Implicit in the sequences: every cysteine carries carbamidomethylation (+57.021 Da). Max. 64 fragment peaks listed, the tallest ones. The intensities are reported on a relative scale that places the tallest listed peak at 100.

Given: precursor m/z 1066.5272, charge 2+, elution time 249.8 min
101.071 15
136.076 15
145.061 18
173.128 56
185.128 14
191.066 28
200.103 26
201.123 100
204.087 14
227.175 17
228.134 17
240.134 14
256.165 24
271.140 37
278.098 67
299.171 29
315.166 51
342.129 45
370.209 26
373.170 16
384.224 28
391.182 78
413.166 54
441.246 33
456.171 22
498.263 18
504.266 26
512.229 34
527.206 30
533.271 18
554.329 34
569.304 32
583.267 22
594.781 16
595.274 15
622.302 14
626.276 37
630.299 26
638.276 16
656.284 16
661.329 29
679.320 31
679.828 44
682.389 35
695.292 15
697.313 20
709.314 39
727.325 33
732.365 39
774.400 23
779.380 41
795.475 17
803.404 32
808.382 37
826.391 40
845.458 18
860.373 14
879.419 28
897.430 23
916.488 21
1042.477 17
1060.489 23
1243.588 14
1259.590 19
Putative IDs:
* SINPDEAVAYGAAVQAAILSGD	99%
Modified residues: none
Elemental formula: C92H146N24O34
Calculated mass: 2131.0433 Da
Precursor mass error: -1.6 ppm
From protein: Heat shock cognate 71 kDa protein (HSPA8, P11142)
Species: Homo sapiens
Measured neutral mass: 2131.040 Da
Residues the ladder does not order: S1-I2, P4-E6, G11-A13, Q15-A17, G21-D22
Matched peaks:
191.066  y2
278.098  y3
391.182  y4
504.266  y5
774.400  y8
201.123  b2
315.166  b3
656.284  b6
727.325  b7
826.391  b8
897.430  b9
1060.489  b10
1259.590  b13
373.170  y4-H2O
638.276  b6-H2O
709.314  b7-H2O
808.382  b8-H2O
879.419  b9-H2O
1042.477  b10-H2O
173.128  a2
145.061  int. SG
185.128  int. AI
200.103  int. QA
227.175  int. IL
228.134  int. IN
256.165  int. AAI
271.140  int. QAA
299.171  int. AVQ
342.129  int. PDE
370.209  int. AAVQ
384.224  int. QAAI
413.166  int. PDEA
456.171  int. NPDE
583.267  int. PDEAVA
101.071  Q immonium
136.076  Y immonium

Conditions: Organism of origin: Homo sapiens. Sample details: material: cell line; strain: TYKNUCP. Peptides were fragmented with HCD.